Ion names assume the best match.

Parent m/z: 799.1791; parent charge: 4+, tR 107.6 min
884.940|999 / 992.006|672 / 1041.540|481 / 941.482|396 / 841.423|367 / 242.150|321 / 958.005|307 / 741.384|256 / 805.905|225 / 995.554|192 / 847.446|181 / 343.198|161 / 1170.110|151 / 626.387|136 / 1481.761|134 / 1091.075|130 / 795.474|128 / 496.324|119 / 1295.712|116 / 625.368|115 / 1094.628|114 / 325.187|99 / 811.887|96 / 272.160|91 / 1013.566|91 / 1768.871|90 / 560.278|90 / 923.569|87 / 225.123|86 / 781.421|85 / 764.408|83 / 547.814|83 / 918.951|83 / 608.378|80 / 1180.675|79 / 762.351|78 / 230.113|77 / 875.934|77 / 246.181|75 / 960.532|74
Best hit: no reliable match
Measured neutral mass: 3192.687 Da

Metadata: Enzyme: trypsin. The instrument was Q Exactive HF, and the fragmentation method was HCD.